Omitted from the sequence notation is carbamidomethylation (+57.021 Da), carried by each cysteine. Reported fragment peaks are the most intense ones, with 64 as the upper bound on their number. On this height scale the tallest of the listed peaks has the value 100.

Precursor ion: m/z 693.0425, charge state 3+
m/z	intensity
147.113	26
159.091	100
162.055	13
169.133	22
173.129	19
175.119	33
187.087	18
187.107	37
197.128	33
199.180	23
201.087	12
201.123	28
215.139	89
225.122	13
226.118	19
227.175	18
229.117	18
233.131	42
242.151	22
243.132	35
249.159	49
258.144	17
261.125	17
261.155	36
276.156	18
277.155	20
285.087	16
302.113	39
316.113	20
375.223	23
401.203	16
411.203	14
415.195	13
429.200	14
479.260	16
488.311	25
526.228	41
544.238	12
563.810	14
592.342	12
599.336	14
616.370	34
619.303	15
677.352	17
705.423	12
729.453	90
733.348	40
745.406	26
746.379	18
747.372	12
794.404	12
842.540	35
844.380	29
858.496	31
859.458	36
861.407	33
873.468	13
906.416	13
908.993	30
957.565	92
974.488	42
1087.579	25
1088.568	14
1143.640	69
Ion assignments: y1 +K (147.113), y2 +N (261.155), y5 +TQE (619.303), y6 +N (733.348), y7 +Q (861.407), y8 +L (974.488), y9 +L (1087.579), b2 +LY (277.155), b6 (677.352), y3-NH3++ (187.087), y7-NH3 (844.380), b8-H2O (859.458), a2 (249.159), internal-ASEI (401.203)
Ranked matches:
1. LYASEILSILLQNTQENK (prob. 99%)
Modified residues: none
Monoisotopic mass: 2076.1103 Da
Precursor error: -2.2 ppm
Share of listed intensity explained: 22%
Bond coverage: 9 of 17
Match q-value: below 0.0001
From protein: Beta-catenin-like protein 1 (A0A7M7LM29)
Protein's organism: Nasonia vitripennis
Observed mass: 2076.106 Da

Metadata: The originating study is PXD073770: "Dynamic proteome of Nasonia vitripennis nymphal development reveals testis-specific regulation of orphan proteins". Species: Nasonia vitripennis. The proteins underwent trypsin digestion. What were the spectra measured on? Q Exactive HF.